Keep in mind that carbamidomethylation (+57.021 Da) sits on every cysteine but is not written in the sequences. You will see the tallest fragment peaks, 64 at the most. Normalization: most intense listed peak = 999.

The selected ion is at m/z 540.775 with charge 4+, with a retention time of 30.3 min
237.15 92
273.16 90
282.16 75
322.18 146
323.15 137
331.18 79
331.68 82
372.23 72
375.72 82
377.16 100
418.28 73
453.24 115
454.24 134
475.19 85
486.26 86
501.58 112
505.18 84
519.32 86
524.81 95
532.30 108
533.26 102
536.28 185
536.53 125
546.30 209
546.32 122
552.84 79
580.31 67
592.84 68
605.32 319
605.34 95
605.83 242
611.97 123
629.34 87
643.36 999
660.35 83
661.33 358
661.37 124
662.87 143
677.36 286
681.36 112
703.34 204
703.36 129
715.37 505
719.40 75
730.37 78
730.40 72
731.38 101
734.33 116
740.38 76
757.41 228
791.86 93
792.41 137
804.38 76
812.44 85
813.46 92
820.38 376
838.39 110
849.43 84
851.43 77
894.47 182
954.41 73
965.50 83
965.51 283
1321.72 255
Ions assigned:
546.30 y5
643.36 y6
322.18 y6^2
757.41 y7
894.47 y8
965.50 y9
605.32 y11^2
533.26 y14^3
611.97 y16^3
838.39 b7
740.38 y7-NH3
273.16 b5-H2O^2
660.35 b6-H2O
661.33 b6-NH3
820.38 b7-H2O
536.28 parent-H2O^4
536.53 parent-NH3^4
323.15 internal AHN
Putative peptide: QVVHVDCIMLAHNPGGKER - 90%
Mods: only the fixed ones; Formula: C91H150N30O27S2; Bond coverage: 9 of 18; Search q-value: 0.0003; Observed mass: 2159.071 Da

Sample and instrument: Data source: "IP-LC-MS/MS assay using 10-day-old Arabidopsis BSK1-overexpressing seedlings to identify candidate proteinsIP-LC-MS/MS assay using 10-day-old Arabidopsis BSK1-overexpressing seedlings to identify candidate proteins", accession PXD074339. Sample species: Arabidopsis thaliana. The study seeks proteins that interact with the kinase BSK1 in Arabidopsis. The sample: material: seedlings; time: 10 days; extract: anti-GFP immunoprecipitation. Proteolysis: trypsin. Fragment spectra were generated by CID and measured on timsTOF Pro.